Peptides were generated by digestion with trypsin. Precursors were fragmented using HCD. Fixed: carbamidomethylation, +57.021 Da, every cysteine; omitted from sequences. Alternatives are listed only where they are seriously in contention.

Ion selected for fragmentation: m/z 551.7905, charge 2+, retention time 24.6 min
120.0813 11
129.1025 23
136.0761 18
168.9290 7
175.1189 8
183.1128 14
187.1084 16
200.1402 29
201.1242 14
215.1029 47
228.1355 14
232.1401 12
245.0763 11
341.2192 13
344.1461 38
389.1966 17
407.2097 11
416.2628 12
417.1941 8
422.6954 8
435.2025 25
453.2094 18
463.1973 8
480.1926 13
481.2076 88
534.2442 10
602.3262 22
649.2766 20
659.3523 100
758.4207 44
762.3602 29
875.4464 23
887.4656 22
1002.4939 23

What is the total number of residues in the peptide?
9 residues in total.

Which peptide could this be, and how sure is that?
NLLIDQACR
Est. probability: 99%

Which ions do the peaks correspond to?
175.1189: y1, 200.1402: a2, 228.1355: b2, 341.2192: b3, 534.2442: y4, 649.2766: y5, 762.3602: y6, 875.4464: y7

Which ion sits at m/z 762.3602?
The ion y6 gives the peak at m/z 762.3602; it corresponds to the last 6 residues (IDQACR), charge 1+.

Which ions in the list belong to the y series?
y1, y4, y5, y6 and y7.

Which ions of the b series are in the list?
b2 and b3.